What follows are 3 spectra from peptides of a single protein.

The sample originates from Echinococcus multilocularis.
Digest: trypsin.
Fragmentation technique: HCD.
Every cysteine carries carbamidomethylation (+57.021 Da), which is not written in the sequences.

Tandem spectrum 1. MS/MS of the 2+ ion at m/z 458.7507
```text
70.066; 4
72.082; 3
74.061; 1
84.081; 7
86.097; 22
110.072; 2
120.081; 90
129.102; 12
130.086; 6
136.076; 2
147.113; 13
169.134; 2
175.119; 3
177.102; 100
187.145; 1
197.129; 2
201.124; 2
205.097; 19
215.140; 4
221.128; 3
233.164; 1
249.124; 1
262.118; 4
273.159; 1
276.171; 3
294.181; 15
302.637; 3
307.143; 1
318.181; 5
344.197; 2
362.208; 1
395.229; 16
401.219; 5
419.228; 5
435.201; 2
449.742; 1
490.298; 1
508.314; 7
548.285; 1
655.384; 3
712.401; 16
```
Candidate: GFGFITFK (99%)
Peak assignments: 74.061 T immonium, 84.081 K-NH3 immonium, 86.097 L/I immonium, 120.081 F immonium, 129.102 y1-H2O, 130.086 y1-NH3, 147.113 y1, 177.102 a2, 187.145 internal IT-CO, 197.129 internal IT-H2O, 205.097 b2, 215.140 internal IT, 221.128 internal TF-CO, 249.124 internal TF, 262.118 b3, 276.171 y2-H2O, 294.181 y2, 318.181 internal GFI, 344.197 internal FIT-H2O, 362.208 internal FIT, 395.229 y3, 419.228 internal GFIT, 449.742 parent-H2O^2, 490.298 y4-H2O, 508.314 y4, 655.384 y5, 712.401 y6

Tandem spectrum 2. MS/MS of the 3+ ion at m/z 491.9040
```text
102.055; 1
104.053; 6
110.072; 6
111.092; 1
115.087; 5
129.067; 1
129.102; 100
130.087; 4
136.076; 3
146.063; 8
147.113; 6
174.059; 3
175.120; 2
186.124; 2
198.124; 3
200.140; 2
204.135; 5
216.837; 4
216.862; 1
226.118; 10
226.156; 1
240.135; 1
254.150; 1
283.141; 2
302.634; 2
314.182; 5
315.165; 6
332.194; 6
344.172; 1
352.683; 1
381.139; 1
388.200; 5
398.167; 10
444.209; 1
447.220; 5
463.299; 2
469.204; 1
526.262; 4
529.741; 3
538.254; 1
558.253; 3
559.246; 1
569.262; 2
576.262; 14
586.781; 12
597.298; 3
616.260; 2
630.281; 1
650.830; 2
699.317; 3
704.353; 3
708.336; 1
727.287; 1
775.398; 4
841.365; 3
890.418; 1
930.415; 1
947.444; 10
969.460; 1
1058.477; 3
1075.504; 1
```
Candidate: [Acetyl]-MKPQGDAKEDQGK (99%)
Peak assignments: 102.055 E immonium, 104.053 M immonium, 129.102 y1-H2O, 130.087 y1-NH3, 146.063 a1, 147.113 y1, 174.059 b1, 186.124 y2-H2O, 204.135 y2, 283.141 internal PQG, 314.182 y3-H2O, 315.165 y3-NH3, 332.194 y3, 344.172 y6-NH3^2, 352.683 y6^2, 388.200 y7^2, 398.167 internal PQGD, 444.209 internal DAKE, 447.220 y4, 469.204 internal PQGDA, 529.741 y10-NH3^2, 538.254 y10^2, 558.253 y5-H2O, 576.262 y5, 586.781 y11^2, 597.298 internal PQGDAK, 650.830 y12^2, 699.317 b6, 704.353 y6, 775.398 y7, 890.418 y8, 930.415 y9-NH3, 947.444 y9, 1058.477 y10-NH3, 1075.504 y10

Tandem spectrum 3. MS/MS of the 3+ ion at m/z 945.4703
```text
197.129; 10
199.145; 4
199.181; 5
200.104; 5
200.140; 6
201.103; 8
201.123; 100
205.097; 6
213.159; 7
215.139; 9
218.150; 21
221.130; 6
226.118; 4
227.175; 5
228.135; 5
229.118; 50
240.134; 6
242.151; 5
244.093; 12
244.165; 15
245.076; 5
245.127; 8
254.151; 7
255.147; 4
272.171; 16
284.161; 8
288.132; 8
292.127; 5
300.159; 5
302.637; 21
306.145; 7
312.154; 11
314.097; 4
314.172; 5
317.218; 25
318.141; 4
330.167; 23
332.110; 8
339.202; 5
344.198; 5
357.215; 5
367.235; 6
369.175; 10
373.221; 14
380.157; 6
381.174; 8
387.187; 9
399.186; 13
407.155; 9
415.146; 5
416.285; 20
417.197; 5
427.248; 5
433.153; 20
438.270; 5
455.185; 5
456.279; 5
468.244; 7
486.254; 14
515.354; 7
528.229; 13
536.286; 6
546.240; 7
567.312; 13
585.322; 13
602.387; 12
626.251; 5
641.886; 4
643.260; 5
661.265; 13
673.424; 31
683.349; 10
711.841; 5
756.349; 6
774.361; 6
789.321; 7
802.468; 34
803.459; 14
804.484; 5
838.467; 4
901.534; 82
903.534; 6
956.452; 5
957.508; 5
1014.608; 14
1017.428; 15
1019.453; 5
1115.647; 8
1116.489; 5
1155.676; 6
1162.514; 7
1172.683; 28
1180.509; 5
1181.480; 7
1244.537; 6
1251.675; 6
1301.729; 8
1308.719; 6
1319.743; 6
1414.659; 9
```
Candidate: DITSEDLNEYFSTFGTIVEASVVVAK (99%)
Peak assignments: 197.129 internal IT-H2O, 199.145 internal VV, 200.140 y2-H2O, 201.123 a2, 205.097 internal FG, 213.159 internal IV, 215.139 internal IT, 218.150 y2, 228.135 internal LN, 229.118 b2, 244.093 internal NE, 245.076 internal ED, 288.132 internal TFG-H2O, 306.145 internal TFG, 312.154 b3-H2O, 314.097 internal SED-H2O, 317.218 y3, 330.167 b3, 332.110 internal SED, 357.215 internal ASVV, 387.187 internal VEAS, 399.186 b4-H2O, 407.155 internal NEY, 416.285 y4, 417.197 b4, 433.153 internal TSED, 515.354 y5, 528.229 b5-H2O, 546.240 b5, 602.387 y6, 643.260 b6-H2O, 661.265 b6, 673.424 y7, 756.349 b7-H2O, 774.361 b7, 802.468 y8, 901.534 y9, 1014.608 y10, 1017.428 b9, 1155.676 y12-NH3, 1172.683 y12, 1180.509 b10, 1301.729 y13-H2O, 1319.743 y13

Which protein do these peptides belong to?
Heterolocus tagous nuclear ribonucleoprotein A1 (EmuJ_000807100, A0A068Y6U5).

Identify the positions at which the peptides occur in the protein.
MKPQGDAKEDQGK (1-13), GFGFITFK (55-62), DITSEDLNEYFSTFGTIVEASVVVAK (113-138).

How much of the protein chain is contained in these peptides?
16% coverage, from 47 of 287 residues.